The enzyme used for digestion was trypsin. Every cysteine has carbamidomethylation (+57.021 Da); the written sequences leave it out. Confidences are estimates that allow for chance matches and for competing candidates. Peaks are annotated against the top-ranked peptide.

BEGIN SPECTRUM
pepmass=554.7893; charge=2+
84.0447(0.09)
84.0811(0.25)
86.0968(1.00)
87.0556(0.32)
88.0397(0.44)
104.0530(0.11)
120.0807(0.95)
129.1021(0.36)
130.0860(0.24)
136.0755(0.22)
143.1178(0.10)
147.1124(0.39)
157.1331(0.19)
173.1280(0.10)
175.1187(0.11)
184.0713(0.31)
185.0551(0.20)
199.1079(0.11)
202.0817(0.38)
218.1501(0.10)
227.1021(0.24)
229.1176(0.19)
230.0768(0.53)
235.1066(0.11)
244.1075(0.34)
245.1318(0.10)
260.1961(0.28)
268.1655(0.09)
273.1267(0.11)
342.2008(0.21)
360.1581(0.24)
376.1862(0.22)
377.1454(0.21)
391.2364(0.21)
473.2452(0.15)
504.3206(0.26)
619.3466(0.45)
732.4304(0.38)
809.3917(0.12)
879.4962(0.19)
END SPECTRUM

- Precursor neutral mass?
  1107.564 Da, found by subtracting 1.00728 from the m/z and multiplying the difference by 2.

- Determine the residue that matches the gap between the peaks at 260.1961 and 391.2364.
  Gap 131.0403: methionine (M), residue mass 131.0405.

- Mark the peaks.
  147.1124 -> y1, 260.1961 -> y2, 391.2364 -> y3, 504.3206 -> y4, 619.3466 -> y5, 732.4304 -> y6, 879.4962 -> y7, 230.0768 -> b2, 377.1454 -> b3, 129.1021 -> y1-18, 130.0860 -> y1-17, 87.0556 -> a1, 202.0817 -> a2, 229.1176 -> internal ID, 245.1318 -> internal LM, 342.2008 -> internal IDL, 360.1581 -> internal DLM, 376.1862 -> internal DFI, 473.2452 -> internal IDLM, 84.0811 -> K-17 immonium, 86.0968 -> L/I immonium, 88.0397 -> D immonium, 104.0530 -> M immonium, 120.0807 -> F immonium

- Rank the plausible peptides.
  NDFIDLMIK [secure, 99%]

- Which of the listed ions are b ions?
  b2 and b3.

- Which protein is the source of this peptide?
  AAEL009121-PA (CYP6N9, A0A1S4FLE6, Aedes aegypti), residues 263 to 271.

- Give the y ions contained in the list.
  y1, y2, y3, y4, y5, y6 and y7.